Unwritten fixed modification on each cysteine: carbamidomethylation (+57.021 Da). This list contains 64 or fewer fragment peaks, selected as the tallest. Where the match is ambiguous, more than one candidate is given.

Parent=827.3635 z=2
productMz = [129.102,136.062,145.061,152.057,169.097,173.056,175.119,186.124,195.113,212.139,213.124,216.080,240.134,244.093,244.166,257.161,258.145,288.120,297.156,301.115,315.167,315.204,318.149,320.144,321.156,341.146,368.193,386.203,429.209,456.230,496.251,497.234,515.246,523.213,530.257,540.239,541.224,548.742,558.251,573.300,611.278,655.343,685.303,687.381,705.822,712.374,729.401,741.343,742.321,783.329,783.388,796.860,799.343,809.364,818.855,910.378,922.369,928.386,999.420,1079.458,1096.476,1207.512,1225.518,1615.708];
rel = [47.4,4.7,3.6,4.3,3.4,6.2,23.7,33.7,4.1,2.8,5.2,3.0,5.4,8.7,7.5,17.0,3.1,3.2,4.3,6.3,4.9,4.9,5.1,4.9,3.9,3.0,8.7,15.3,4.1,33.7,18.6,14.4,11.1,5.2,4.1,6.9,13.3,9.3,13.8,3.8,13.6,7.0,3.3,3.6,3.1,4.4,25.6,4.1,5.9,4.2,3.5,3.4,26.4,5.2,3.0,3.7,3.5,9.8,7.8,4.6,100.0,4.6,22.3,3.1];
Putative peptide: [+43.0058]-EAGKEPAEGGGGDGSHR
Conf.: 0.99
Competing matches: none found
PTMs: carbamylation on the N-terminus
Monoisotopic mass: 1652.7139 Da
Precursor error: -0.9 ppm
Backbone bonds with an ion: 12 of 16
Neutral mass: 1652.712 Da
Order taken from the database: G11-D13, G14-H16
Peak annotations:
y1	175.119
y4	456.230
y7	685.303
y8	742.321
y9	799.343
y10	928.386
y11	999.420
y12	1096.476
y12++	548.742
y13	1225.518
y15++	705.822
y16++	741.343
b1	173.056
b2	244.093
b3	301.115
b4	429.209
b5	558.251
y10-H2O	910.378
y12-NH3	1079.458
y13-H2O	1207.512
b5-H2O	540.239
b5-NH3	541.224
a1	145.061
a5	530.257
prec-NH3++	818.855
PA internal	169.097
GK internal	186.124
KE-H2O internal	240.134
AGK internal	257.161
KE internal	258.145
GKE-H2O internal	297.156
GKE internal	315.167
AGKE internal	386.203

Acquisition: The sample was prepared from Homo sapiens. Sample conditions: clinical group: histologically normal; time: fetal; material: brain; extract: basic reversed-phase peptide fractionation; method: basic reversed-phase fractionation, LTQ Orbitrap Elite; fraction: 21. Protein digestion was performed with trypsin. Fragmentation was carried out by HCD.